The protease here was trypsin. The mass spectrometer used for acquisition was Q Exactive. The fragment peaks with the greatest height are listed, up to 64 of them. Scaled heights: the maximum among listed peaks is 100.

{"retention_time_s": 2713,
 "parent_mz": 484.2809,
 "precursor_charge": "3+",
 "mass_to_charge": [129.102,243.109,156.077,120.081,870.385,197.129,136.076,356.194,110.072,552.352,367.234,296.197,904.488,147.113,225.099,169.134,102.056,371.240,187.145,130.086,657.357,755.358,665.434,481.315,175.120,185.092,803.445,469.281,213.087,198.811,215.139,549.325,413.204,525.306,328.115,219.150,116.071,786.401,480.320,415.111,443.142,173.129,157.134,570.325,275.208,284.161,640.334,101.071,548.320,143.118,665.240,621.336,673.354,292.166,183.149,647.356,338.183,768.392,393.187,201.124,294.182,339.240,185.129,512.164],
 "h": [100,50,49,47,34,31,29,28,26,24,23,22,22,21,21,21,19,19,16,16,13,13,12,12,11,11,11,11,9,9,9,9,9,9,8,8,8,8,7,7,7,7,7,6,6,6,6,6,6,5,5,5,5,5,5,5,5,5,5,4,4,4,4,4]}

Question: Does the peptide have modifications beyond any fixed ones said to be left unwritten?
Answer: Nope.

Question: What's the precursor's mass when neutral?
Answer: (m/z − 1.00728) × 3 = 1449.821 Da.

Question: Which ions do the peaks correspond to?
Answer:
* 102.06 = immonium E
* 110.07 = immonium H
* 156.08 = y1
* 225.10 = y2-H2O
* 243.11 = y2
* 296.20 = int PVV
* 338.18 = y3-H2O
* 356.19 = y3
* 367.23 = int PVVA
* 469.28 = y4
* 480.32 = int PVVAL
* 481.32 = b5
* 548.32 = b11^2+
* 552.35 = b6
* 570.33 = y5
* 657.36 = y6
* 665.43 = b7
* 768.39 = y7-H2O
* 786.40 = y7

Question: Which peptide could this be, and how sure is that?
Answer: GKPVVALESTIISH
Reliability: very strong

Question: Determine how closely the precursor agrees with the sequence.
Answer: Theoretical m/z = 484.2803, thus error = +1.2 ppm.